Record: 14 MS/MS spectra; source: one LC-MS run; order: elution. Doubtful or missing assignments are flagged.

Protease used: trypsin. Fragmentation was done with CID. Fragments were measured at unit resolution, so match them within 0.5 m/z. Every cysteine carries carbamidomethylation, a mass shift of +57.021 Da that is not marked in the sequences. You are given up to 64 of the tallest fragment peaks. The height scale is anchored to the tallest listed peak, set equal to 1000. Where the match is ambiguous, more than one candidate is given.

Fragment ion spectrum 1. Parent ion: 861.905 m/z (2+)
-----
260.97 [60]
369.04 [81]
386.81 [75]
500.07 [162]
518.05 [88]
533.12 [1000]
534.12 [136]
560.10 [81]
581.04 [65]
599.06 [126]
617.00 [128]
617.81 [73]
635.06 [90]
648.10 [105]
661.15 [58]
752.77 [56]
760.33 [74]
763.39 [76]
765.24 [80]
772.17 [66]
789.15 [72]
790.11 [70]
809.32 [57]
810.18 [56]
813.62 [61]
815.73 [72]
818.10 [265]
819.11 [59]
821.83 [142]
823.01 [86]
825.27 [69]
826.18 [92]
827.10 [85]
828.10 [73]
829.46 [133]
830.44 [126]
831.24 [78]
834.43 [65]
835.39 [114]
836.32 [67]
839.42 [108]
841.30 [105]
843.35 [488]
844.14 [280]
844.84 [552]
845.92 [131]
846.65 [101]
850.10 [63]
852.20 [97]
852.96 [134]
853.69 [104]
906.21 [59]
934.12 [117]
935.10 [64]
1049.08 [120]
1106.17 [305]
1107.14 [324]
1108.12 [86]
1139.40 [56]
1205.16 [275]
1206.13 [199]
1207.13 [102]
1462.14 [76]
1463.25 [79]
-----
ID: DSTTIVGDGSTQ(deam)EAVNK (prob. 60%); or DSTTIVGDGSTQEAVN(deam)K (prob. 30%)
The doubt is over which residue is modified.
Identified fragments, assuming the first:
260.97: y2
560.10: y5
934.12: y9
1049.08: y10
1106.17: y11
1205.16: y12
518.05: b5
617.00: b6
789.15: b8
772.17: y7-H2O
386.81: b4-H2O
500.07: b5-H2O
599.06: b6-H2O
818.10: a9
935.10: y9 isotope
1206.13: y12 isotope

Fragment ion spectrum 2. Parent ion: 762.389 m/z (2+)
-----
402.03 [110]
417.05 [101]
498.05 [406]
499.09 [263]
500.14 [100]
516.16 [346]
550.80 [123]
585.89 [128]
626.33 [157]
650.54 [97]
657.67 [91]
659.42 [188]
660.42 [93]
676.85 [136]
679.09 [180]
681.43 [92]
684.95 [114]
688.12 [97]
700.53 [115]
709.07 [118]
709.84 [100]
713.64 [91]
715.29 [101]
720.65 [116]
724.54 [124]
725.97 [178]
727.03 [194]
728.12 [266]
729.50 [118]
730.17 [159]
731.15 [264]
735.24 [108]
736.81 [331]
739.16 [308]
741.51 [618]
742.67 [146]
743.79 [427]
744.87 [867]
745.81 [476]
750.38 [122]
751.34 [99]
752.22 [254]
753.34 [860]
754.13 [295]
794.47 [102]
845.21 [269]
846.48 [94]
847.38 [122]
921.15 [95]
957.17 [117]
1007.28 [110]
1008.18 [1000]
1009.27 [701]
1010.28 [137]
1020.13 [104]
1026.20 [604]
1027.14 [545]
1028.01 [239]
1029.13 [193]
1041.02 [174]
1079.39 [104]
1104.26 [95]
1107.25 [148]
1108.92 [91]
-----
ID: SNNTVYN(deam)ATAAGIVK (prob. 50%); or something unlisted (prob. 50%)
Identified fragments:
659.42: y7
730.17: y8
845.21: y9
1008.18: y10
1107.25: y11
417.05: b4
516.16: b5
679.09: b6
498.05: b5-H2O
753.34: prec-H2O(2+)
660.42: y7 isotope
1009.27: y10 isotope

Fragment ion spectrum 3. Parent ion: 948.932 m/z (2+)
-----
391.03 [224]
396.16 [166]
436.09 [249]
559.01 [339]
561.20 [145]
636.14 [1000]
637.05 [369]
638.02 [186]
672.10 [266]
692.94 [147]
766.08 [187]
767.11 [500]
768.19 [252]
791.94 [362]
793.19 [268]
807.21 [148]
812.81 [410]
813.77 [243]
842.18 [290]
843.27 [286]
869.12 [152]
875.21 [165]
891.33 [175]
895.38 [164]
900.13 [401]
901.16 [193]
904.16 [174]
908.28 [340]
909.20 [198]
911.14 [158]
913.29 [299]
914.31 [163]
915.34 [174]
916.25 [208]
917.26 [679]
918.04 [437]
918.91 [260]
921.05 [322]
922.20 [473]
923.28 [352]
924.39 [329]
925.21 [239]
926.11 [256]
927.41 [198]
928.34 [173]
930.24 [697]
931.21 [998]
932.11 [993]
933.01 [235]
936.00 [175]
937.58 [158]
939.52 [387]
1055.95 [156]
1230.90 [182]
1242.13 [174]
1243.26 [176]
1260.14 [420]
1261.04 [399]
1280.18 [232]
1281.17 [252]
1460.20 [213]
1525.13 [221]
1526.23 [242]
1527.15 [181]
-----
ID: DGVVSSADDEEGVSLGTMK isolated at M+1 (prob. 65%); or something unlisted (prob. 35%)
Identified fragments:
436.09: y4
636.14: y6
791.94: y8
921.05: y9
1280.18: y12
812.81: y16(2+)
1260.14: b13
1460.20: b15
904.16: y9-NH3
1242.13: b13-H2O
939.52: prec-H2O(2+)
637.05: y6 isotope
1261.04: b13 isotope

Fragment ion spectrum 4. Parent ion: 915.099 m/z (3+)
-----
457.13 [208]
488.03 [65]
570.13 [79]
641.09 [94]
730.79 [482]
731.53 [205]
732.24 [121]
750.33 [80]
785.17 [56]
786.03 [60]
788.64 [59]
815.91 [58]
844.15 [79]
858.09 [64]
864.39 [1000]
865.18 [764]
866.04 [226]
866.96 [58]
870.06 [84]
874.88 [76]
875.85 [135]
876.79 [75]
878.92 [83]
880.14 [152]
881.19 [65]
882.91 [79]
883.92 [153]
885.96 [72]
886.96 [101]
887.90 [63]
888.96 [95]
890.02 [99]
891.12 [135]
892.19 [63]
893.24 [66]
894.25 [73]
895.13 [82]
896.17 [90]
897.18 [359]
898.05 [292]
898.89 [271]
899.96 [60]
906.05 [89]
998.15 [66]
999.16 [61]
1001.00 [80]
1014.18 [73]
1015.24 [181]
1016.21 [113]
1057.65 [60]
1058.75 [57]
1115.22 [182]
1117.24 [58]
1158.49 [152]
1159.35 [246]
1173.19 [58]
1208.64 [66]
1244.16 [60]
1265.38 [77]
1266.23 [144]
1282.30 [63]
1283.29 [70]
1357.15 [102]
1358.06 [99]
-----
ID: VLDVSNNCIPGLPCQRPTQECER isolated at M+1 (prob. 90%)
Backbone bonds with an ion: 6 of 22; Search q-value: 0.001
Identified fragments:
730.79: y11(2+)
815.91: y13(2+)
864.39: y14(2+)
1001.00: y16(2+)
1115.22: y18(2+)
1158.49: y19(2+)

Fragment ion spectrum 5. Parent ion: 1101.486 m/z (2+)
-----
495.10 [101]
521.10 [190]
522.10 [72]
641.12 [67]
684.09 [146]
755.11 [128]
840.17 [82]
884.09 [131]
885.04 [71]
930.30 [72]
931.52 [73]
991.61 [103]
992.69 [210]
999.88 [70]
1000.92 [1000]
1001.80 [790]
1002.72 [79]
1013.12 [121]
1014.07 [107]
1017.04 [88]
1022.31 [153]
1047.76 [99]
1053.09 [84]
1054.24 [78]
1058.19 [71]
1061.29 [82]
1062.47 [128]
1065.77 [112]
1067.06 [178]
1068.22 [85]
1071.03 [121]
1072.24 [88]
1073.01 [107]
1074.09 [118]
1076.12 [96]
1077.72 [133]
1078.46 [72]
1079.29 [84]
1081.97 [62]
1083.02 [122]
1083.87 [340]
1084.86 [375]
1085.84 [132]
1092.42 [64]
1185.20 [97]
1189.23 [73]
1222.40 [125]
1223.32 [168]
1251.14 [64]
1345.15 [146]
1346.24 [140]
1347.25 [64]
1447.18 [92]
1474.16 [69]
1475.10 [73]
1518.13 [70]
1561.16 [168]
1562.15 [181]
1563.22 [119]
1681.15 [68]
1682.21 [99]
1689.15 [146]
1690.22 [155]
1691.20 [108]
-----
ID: SNPTLQSECTAEEAYTWSK (prob. 99%)
Backbone bonds with an ion: 9 of 18; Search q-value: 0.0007; Peptide ends: one end was not made by the enzyme
Identified fragments:
521.10: y4
684.09: y5
755.11: y6
884.09: y7
1013.12: y8
1185.20: y10
1345.15: y11
1561.16: y13
1000.92: y17(2+)
641.12: b6
1017.04: b9
1189.23: b11
1447.18: b13
495.10: b5-H2O
840.17: b8-NH3
1092.42: prec-H2O(2+)
522.10: y4 isotope
885.04: y7 isotope
1346.24: y11 isotope
1562.15: y13 isotope

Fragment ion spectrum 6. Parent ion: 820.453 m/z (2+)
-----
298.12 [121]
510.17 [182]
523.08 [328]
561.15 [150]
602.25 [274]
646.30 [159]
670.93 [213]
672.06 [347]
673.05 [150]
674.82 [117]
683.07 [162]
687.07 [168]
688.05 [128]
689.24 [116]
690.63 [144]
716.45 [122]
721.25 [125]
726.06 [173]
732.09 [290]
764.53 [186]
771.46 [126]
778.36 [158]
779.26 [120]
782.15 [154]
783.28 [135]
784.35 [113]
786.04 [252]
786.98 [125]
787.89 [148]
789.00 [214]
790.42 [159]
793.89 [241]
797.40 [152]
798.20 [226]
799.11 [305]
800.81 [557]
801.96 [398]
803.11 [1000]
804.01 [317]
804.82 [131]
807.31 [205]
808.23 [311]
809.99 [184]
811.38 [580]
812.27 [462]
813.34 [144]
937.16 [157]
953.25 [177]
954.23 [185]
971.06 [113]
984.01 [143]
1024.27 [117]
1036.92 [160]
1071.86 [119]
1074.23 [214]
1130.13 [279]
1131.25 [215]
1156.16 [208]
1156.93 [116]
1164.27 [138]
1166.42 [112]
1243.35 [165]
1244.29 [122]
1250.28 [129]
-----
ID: no peptide assigned

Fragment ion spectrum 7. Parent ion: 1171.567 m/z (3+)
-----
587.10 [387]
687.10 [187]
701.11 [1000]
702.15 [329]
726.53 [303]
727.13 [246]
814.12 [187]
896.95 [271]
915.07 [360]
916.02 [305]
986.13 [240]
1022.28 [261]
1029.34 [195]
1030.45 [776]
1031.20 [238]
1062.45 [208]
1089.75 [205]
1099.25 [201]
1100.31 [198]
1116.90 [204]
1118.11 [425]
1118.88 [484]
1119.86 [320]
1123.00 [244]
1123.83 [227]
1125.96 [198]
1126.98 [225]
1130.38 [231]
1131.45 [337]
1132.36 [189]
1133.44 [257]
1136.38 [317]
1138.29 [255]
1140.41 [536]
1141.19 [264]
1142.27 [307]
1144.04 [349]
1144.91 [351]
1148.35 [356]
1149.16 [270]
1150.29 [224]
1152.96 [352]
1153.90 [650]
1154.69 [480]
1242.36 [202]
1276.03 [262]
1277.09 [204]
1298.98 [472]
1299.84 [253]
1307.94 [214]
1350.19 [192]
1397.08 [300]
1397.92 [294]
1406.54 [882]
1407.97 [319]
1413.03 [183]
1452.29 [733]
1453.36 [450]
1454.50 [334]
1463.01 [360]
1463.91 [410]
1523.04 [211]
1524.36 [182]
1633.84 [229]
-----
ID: KADEN(deam)GAPITYDPSLTDGAAAPQQALTLNPEDAR isolated at M+1 (prob. 85%); or something unlisted (prob. 15%)
Backbone bonds with an ion: 11 of 33
Identified fragments:
587.10: y5
701.11: y6
814.12: y7
915.07: y8
1099.25: y10
1452.29: y13
1118.88: y22(2+)
1307.94: y25(2+)
1413.03: y27(2+)
687.10: b7
1030.45: b21(2+)
1242.36: b25(2+)
1298.98: b26(2+)
1406.54: b28(2+)
1463.01: b29(2+)
1633.84: b32(2+)
702.15: y6 isotope
1453.36: y13 isotope

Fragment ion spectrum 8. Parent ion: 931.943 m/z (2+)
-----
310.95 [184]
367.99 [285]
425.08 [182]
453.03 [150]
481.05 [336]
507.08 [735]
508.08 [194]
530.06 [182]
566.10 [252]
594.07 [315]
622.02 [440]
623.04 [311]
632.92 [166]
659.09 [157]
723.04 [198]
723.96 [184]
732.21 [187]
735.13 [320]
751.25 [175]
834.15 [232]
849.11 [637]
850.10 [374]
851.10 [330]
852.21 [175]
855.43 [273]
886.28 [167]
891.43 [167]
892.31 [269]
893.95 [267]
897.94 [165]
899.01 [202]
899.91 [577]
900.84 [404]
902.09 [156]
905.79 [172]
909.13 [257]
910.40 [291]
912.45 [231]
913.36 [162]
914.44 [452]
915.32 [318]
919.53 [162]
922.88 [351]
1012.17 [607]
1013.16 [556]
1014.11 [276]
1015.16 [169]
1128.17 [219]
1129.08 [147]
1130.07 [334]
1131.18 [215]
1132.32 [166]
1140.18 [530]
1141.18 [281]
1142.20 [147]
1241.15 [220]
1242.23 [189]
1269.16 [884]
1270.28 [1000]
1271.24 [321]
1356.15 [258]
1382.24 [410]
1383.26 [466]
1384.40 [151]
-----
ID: M(ox)YGLIEQYNLN(deam)GQFR (prob. 95%)
Backbone bonds with an ion: 10 of 14; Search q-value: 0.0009
Identified fragments:
507.08: y4
622.02: y5
735.13: y6
849.11: y7
425.08: y7(2+)
1012.17: y8
1140.18: y9
1269.16: y10
1382.24: y11
310.95: b2
367.99: b3
481.05: b4
594.07: b5
723.04: b6
1128.17: b9
1241.15: b10
834.15: b7-NH3
453.03: a4
566.10: a5
922.88: prec-H2O(2+)
508.08: y4 isotope
850.10: y7 isotope
1129.08: b9 isotope
1141.18: y9 isotope
1242.23: b10 isotope

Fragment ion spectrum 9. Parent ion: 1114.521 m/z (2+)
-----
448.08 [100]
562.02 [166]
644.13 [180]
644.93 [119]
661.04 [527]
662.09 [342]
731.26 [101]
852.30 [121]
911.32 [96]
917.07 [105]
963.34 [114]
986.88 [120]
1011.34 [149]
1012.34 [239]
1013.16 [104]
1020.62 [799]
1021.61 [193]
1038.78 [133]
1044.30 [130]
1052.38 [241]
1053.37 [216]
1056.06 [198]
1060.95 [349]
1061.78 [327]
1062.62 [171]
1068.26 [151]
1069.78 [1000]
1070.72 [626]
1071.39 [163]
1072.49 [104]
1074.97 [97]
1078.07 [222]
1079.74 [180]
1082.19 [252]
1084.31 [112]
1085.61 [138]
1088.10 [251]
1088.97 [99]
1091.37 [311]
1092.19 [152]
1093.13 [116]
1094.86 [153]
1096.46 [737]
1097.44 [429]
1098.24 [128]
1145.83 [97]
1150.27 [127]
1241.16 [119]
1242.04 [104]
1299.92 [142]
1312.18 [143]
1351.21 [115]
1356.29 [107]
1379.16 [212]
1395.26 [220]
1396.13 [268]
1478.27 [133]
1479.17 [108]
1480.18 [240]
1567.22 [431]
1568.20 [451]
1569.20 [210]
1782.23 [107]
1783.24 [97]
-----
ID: VNYANVSTNN(deam)YALDEIQEVA (prob. 50%); or VNYANVSTN(deam)NYALDEIQEVA (prob. 10%); or something unlisted (prob. 40%)
The doubt is over which residue is modified.
Identified fragments, assuming the first:
1150.27: y10
1379.16: y12
1567.22: y14
448.08: b4
562.02: b5
661.04: b6
963.34: b9
1078.07: b10
1241.16: b11
1312.18: b12
644.13: b6-NH3
1242.04: b11 isotope
1568.20: y14 isotope

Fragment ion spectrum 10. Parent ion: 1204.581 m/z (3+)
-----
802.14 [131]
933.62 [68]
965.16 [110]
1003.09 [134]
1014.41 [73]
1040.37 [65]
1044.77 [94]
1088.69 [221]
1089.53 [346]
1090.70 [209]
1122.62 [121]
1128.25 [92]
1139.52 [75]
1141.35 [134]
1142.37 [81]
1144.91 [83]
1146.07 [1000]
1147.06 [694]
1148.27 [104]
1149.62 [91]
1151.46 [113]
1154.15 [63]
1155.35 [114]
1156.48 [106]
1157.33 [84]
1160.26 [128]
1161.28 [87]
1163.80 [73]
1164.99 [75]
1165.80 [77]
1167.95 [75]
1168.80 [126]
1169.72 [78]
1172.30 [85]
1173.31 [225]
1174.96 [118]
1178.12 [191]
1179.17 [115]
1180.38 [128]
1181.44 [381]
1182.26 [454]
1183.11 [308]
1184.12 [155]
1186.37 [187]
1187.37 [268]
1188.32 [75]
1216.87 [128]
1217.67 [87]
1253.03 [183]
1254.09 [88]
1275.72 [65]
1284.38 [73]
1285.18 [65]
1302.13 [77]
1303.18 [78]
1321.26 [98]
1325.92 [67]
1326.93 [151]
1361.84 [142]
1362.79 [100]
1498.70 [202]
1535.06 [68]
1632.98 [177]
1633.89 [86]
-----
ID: SASTPTACLAM(ox)AAAPDNVNSVLNVIANMQQQNHR isolated at M+1 (prob. 85%); or something unlisted (prob. 15%)
Backbone bonds with an ion: 8 of 33; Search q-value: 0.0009
Identified fragments:
933.62: y16(2+)
1040.37: y18(2+)
1146.07: y20(2+)
1181.44: y21(2+)
1253.03: y23(2+)
1361.84: y25(2+)
1498.70: y27(2+)
1632.98: y30(2+)
965.16: b20-H2O(2+)
1014.41: b21-H2O(2+)
1128.25: b23-H2O(2+)

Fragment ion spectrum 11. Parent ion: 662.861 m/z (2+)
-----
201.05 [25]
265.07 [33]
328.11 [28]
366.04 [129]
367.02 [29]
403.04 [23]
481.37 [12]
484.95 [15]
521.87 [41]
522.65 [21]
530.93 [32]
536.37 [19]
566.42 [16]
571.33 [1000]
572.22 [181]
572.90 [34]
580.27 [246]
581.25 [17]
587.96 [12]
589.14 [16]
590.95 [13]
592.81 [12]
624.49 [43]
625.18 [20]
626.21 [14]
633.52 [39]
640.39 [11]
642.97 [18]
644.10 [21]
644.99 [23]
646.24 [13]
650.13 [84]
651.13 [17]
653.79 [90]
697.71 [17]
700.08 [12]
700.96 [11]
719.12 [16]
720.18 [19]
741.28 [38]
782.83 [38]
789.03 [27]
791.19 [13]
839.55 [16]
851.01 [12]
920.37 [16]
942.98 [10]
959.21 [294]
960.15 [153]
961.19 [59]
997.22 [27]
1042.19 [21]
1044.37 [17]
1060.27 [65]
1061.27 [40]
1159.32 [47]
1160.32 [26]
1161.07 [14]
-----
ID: TLLFGEQAVTVF (prob. 60%); or something unlisted (prob. 40%)
Identified fragments:
265.07: y2
366.04: y3
997.22: y9
328.11: b3
789.03: b7
959.21: b9
1060.27: b10
1159.32: b11
644.10: b6-NH3
1042.19: b10-H2O
653.79: prec-H2O(2+)
367.02: y3 isotope
960.15: b9 isotope
1061.27: b10 isotope
1160.32: b11 isotope

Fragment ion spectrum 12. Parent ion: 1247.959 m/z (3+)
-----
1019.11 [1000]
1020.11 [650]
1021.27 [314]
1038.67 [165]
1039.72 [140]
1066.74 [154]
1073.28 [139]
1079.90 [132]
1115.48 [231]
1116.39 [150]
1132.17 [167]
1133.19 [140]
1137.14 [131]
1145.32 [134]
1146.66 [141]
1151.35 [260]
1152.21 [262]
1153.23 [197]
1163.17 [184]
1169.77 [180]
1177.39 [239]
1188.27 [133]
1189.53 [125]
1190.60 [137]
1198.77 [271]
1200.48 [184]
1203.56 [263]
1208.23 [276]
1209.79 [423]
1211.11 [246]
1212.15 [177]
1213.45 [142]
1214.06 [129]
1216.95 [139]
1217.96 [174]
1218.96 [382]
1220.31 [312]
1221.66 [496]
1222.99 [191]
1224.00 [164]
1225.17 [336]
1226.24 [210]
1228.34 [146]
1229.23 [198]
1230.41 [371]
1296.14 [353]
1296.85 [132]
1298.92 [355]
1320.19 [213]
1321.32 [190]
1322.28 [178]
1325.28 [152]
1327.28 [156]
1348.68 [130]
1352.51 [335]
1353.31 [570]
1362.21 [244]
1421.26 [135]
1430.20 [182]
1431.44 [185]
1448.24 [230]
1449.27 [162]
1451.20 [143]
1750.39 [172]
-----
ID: IKPEEAVEAAISSLPDEVVDTVGATSLPSEDTVSER isolated at M+1 (prob. 45%); or something unlisted (prob. 55%)
Identified fragments:
1019.11: y9
1132.17: y10
1320.19: y12
1448.24: y14
1208.23: y23(2+)
1750.39: y34(2+)
1209.79: y35(3+)
1151.35: b11
1325.28: b13
1211.11: b24(2+)
1220.31: b12-H2O
1352.51: y26(2+) or b27-H2O(2+)
1020.11: y9 isotope
1133.19: y10 isotope
1321.32: y12 isotope
1449.27: y14 isotope

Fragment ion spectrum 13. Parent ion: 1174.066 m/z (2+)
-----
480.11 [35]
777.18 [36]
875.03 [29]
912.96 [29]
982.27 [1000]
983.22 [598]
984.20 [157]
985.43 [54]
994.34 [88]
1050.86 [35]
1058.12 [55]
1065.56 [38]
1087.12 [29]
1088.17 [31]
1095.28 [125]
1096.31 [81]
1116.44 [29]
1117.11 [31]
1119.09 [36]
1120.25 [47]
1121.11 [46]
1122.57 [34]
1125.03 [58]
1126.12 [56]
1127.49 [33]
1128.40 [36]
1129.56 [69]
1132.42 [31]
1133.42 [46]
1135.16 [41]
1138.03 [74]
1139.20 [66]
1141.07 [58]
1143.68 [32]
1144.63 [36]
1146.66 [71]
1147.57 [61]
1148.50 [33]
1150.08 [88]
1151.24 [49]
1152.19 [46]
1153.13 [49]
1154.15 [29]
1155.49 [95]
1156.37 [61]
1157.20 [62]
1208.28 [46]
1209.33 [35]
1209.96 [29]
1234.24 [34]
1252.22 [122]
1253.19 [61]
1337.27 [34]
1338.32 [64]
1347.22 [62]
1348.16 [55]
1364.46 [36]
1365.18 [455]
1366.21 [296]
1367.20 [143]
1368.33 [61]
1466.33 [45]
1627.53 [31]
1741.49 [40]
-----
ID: VFIMDN(deam)CEEIIPEYLSFVK (prob. 65%); or VFIMDN(deam)CEELIPEYLSFVK (prob. 30%)
Mass alone cannot separate the I and L versions.
Identified fragments, assuming the first:
480.11: y4
982.27: y8
1095.28: y9
1741.49: y14
994.34: y16(2+)
1050.86: y17(2+)
1252.22: b10
1365.18: b11
1234.24: b10-H2O
1347.22: b11-H2O
983.22: y8 isotope
1096.31: y9 isotope
1253.19: b10 isotope
1348.16: b11-H2O isotope
1366.21: b11 isotope

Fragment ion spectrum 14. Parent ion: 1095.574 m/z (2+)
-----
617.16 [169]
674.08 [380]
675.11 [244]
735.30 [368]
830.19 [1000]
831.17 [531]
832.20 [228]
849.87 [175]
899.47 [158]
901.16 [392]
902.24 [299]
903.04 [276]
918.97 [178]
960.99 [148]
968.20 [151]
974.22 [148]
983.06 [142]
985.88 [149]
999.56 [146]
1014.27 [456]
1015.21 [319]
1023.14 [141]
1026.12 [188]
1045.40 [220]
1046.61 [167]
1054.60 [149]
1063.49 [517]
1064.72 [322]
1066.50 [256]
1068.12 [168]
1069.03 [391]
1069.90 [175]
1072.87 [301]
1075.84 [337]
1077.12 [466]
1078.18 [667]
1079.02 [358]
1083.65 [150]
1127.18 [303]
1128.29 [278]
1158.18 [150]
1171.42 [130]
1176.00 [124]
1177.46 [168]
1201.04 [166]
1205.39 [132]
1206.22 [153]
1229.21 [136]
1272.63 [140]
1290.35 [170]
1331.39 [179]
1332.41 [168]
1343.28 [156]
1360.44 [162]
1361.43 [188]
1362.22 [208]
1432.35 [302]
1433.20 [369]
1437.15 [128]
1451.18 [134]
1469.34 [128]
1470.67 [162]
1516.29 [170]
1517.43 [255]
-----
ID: IADEDTITGFLLAGVGDVDIR (prob. 70%); or something unlisted (prob. 30%)
Identified fragments:
617.16: y5
674.08: y6
830.19: y8
901.16: y9
1014.27: y10
1127.18: y11
1331.39: y13
1432.35: y14
1063.49: b10
1360.44: b13
1158.18: b11-H2O
831.17: y8 isotope
1015.21: y10 isotope
1332.41: y13 isotope